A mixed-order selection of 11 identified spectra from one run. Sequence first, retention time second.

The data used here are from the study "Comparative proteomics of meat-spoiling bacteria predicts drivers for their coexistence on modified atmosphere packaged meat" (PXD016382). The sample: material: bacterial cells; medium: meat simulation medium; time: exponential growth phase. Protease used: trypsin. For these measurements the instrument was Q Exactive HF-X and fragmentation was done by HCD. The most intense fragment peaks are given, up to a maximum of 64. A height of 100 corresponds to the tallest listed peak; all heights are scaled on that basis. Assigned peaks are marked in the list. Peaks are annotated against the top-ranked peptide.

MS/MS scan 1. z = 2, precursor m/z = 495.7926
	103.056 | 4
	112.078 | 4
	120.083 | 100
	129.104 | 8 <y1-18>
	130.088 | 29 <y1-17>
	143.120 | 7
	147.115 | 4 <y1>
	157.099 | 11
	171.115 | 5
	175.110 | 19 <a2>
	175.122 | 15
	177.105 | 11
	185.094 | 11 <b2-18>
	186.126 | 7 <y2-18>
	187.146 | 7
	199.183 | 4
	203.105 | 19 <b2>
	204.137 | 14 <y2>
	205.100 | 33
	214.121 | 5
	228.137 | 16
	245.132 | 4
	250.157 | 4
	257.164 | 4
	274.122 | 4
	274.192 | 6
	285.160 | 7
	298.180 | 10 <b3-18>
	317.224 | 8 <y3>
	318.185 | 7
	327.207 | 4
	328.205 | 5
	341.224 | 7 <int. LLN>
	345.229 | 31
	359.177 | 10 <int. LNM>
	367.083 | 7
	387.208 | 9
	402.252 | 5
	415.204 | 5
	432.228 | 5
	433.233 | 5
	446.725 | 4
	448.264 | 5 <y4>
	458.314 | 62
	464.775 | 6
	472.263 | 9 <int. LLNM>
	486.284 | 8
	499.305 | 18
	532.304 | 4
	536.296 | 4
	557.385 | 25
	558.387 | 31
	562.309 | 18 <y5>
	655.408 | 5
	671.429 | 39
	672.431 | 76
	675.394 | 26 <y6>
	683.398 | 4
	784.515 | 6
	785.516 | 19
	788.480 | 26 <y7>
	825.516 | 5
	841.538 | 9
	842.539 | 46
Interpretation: TTLLNMIGK (0.99)
Probably co-isolated: FGLNVIAVR, 2+, precursor 494.81. Ions: 175.122 [y1], 205.100 [b2], 274.192 [y2], 318.185 [b3], 345.229 [y3], 432.228 [b4], 458.314 [y4], 557.385 [y5], 671.429 [y6], 784.515 [y7], 841.538 [y8]
Retention time: 53.3 min

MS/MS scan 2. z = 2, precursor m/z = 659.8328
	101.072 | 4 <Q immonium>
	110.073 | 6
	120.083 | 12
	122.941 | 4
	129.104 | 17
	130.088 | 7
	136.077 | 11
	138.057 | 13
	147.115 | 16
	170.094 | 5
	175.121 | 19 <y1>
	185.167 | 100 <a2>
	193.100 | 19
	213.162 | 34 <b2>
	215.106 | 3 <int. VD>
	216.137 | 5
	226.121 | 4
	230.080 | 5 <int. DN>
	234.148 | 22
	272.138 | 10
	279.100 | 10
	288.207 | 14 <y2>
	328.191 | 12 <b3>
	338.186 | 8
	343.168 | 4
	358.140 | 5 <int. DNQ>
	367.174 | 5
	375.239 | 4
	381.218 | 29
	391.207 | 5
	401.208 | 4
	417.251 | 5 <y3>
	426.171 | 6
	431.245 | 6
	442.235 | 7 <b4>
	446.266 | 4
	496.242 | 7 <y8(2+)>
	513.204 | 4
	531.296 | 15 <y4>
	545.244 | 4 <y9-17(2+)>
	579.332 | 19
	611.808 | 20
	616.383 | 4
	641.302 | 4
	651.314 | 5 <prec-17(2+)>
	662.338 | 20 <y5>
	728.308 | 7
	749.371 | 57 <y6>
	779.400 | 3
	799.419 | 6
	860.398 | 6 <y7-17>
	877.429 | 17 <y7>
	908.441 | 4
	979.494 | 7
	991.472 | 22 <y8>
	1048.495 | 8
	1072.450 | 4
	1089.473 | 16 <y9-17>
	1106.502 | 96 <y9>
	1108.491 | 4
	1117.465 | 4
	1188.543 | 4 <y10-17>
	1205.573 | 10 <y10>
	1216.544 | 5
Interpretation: IVDNQSMNELR (0.99)
Retention time: 36.8 min

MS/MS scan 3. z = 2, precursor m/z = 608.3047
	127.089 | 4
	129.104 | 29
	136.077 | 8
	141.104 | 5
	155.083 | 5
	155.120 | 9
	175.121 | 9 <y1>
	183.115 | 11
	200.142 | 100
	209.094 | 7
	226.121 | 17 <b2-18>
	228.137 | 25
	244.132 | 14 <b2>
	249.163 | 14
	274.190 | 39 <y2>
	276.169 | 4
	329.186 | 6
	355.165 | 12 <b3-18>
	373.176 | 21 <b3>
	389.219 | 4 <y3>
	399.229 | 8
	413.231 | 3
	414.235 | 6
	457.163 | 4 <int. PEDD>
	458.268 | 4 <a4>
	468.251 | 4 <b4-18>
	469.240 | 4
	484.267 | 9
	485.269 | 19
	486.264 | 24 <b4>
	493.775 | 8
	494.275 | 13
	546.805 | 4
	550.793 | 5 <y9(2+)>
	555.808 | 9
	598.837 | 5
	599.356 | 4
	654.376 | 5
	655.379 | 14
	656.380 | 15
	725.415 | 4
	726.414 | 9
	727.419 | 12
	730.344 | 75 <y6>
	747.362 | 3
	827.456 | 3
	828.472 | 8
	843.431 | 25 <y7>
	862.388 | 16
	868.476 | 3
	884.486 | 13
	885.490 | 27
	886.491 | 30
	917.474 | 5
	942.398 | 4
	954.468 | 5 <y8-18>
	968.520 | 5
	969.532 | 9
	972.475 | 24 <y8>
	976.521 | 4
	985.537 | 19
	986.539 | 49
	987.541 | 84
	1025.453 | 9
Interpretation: DKELPEDDVR (0.99)
Retention time: 29.7 min

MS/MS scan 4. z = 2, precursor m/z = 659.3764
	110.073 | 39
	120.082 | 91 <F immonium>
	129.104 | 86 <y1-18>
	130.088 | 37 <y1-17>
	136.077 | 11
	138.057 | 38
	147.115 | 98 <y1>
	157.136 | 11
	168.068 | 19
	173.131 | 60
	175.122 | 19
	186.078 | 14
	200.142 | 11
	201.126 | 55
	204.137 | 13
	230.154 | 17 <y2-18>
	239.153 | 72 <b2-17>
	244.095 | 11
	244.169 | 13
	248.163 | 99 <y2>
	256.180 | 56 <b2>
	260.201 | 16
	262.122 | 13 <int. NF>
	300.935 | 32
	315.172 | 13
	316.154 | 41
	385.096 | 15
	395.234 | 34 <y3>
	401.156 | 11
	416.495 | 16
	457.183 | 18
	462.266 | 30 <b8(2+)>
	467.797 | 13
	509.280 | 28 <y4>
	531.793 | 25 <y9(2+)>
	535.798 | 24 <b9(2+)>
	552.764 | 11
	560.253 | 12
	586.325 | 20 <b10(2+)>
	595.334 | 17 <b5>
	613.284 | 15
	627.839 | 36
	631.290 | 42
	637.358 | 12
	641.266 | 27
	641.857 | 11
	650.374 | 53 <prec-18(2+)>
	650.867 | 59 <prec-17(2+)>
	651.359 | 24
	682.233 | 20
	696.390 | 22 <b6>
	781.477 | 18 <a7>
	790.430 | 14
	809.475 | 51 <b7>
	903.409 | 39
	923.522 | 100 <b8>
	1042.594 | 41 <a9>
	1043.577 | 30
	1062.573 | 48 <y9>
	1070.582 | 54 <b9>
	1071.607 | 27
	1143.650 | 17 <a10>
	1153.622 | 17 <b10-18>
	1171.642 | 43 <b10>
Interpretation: VRPNQTLNFTK (0.99)
Retention time: 34.5 min

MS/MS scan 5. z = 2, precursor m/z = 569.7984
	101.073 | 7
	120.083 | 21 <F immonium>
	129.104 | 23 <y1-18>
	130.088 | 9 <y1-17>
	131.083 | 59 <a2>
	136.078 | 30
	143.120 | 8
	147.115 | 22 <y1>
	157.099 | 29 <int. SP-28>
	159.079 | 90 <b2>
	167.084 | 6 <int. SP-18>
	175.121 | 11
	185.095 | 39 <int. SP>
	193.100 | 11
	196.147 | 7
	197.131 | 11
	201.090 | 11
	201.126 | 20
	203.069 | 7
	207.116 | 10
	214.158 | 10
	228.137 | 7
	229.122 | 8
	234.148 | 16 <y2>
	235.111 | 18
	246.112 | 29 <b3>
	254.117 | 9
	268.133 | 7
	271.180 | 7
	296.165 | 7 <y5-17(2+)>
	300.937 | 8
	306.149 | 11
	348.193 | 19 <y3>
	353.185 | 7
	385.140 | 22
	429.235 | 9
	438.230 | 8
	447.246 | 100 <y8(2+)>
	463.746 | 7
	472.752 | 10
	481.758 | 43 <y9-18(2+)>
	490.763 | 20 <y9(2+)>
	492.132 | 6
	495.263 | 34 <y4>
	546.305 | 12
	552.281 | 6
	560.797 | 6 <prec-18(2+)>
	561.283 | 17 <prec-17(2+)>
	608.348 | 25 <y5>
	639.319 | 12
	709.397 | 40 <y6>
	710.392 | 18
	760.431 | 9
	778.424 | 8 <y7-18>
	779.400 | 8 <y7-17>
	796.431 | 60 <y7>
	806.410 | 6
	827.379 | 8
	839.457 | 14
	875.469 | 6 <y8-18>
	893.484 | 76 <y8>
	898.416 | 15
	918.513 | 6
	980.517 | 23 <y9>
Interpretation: SASPSTLFNSK (0.99)
Retention time: 40.4 min

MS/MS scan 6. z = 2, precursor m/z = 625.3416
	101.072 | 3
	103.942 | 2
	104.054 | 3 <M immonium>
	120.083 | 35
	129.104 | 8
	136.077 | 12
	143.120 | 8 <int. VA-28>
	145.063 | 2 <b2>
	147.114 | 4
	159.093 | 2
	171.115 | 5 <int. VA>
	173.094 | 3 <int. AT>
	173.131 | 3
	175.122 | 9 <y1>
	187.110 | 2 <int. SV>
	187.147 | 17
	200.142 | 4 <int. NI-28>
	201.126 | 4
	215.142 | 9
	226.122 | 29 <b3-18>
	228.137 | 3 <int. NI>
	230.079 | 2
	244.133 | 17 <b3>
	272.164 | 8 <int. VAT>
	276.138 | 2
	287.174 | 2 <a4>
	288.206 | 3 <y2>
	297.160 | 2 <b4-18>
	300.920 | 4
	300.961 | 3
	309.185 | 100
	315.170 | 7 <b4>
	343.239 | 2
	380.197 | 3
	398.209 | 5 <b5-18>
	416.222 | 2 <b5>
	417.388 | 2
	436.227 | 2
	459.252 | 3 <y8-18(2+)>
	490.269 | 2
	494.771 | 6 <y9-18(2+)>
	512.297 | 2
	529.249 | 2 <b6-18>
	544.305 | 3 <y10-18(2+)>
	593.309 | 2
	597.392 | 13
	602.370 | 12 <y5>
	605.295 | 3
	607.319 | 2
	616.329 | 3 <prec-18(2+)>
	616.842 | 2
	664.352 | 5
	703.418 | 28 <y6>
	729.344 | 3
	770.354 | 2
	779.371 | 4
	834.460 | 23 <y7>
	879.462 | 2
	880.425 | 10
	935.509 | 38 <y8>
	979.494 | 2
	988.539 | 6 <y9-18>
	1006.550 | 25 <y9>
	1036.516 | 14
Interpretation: GSVATMTSNILR (0.99)
Retention time: 47.8 min

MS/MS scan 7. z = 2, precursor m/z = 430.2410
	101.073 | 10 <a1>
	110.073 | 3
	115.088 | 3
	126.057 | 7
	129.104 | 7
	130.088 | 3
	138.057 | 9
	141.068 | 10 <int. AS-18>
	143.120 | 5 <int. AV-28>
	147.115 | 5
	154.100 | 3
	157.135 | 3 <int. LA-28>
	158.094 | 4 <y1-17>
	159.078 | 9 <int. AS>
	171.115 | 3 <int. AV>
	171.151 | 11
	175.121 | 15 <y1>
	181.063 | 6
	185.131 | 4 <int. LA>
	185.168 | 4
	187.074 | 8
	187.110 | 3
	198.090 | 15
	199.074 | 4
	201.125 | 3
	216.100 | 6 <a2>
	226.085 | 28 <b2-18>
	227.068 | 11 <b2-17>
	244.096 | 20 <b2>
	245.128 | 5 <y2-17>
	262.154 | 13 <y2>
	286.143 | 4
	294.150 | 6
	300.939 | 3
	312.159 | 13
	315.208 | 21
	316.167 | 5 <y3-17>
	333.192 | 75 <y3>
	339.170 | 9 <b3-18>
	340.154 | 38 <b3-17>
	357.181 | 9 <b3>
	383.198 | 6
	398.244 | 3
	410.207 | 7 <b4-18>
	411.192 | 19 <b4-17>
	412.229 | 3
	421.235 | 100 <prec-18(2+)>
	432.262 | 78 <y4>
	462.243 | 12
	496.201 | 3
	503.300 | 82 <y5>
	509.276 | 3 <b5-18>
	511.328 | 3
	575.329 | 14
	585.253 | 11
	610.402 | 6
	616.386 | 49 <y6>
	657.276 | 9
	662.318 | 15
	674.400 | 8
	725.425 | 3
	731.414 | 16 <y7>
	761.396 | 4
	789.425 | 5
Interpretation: QDLAVASR (0.99)
Retention time: 28.9 min

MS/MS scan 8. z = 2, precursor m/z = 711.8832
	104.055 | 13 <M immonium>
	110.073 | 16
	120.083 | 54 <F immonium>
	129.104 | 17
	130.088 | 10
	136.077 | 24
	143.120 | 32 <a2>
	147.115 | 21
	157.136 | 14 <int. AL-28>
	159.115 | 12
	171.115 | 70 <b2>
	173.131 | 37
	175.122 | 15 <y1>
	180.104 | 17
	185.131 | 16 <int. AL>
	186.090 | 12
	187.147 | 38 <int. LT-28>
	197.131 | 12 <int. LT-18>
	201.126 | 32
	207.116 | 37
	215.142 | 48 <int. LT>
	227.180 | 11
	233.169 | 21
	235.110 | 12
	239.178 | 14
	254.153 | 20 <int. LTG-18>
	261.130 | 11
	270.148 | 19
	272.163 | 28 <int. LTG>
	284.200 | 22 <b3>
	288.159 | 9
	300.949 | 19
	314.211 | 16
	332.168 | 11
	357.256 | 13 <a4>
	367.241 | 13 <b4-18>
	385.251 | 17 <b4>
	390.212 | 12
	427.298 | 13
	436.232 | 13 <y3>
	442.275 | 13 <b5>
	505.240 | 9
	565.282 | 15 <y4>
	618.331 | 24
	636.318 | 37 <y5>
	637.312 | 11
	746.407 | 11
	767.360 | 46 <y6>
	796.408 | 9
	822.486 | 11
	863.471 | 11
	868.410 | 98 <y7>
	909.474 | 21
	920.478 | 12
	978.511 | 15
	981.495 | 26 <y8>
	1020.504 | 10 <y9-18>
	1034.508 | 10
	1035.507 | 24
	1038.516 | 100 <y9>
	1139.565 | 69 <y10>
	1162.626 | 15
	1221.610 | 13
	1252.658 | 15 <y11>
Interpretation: VALTGLTMAENFR (0.99)
Retention time: 54.4 min

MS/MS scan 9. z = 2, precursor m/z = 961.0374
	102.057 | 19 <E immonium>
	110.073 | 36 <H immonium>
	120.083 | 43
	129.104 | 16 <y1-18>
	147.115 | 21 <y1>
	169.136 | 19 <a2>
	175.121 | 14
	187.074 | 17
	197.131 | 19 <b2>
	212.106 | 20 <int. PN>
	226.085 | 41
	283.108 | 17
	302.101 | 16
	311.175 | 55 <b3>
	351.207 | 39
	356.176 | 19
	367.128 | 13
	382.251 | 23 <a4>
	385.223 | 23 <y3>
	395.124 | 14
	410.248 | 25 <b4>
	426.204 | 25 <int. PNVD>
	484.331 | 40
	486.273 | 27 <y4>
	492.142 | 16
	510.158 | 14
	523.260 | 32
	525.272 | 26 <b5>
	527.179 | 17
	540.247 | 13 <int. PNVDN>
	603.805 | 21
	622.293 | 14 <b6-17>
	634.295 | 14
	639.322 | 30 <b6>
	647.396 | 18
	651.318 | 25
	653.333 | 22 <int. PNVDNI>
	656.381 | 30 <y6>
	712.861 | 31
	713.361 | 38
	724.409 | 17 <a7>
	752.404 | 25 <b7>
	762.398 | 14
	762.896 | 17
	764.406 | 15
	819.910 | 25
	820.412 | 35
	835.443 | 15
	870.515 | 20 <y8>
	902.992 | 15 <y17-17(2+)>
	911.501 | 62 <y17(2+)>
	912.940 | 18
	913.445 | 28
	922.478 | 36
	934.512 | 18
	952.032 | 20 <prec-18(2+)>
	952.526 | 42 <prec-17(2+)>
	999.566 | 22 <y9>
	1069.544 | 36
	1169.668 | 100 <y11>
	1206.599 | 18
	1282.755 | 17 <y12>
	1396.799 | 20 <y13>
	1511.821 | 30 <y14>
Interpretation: VPNVDNIGLETLGLTHTK (0.99)
Retention time: 54.0 min

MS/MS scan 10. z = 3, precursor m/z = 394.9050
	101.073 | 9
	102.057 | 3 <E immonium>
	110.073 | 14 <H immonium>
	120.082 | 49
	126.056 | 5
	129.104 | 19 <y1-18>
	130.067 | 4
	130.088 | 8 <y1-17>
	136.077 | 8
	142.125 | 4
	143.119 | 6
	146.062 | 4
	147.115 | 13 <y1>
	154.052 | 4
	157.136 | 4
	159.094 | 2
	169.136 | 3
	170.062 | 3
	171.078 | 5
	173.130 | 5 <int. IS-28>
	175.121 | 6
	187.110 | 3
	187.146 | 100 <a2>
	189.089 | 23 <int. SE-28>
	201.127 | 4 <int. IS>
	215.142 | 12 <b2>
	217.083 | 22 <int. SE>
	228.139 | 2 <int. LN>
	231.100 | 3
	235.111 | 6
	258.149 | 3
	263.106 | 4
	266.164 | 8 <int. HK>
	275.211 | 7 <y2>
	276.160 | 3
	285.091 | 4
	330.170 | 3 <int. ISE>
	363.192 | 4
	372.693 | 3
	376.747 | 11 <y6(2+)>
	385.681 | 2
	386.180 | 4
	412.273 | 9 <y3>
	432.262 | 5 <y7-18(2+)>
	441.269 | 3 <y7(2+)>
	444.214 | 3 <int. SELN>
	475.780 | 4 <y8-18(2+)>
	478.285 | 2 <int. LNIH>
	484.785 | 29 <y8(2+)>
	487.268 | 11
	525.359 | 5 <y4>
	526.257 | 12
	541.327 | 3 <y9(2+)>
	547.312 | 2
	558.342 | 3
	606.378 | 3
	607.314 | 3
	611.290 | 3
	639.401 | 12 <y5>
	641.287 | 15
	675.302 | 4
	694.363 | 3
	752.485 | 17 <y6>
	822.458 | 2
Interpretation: TISELNIHKK (0.99)
Retention time: 29.0 min

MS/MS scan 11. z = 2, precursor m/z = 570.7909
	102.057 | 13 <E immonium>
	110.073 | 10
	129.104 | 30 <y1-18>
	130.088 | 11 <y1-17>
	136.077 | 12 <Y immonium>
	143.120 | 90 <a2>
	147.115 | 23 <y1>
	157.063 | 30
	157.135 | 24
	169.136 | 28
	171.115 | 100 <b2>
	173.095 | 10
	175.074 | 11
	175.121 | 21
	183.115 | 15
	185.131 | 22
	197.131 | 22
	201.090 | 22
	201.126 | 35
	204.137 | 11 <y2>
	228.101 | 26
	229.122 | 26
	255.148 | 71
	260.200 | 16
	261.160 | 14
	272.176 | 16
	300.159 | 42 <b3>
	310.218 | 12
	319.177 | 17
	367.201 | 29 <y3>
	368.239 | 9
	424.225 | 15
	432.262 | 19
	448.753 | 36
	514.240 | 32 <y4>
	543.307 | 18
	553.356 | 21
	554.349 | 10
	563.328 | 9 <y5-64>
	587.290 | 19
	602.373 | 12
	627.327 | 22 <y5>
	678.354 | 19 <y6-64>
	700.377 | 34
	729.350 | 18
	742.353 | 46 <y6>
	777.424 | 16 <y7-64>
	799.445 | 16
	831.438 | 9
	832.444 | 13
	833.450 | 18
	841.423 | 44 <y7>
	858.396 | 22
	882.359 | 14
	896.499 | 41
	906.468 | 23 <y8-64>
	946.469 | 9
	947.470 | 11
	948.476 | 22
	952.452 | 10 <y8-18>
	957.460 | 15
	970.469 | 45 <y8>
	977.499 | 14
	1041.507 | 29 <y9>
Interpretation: VAEVDIM[Oxidation]YGK (0.99)
Retention time: 38.6 min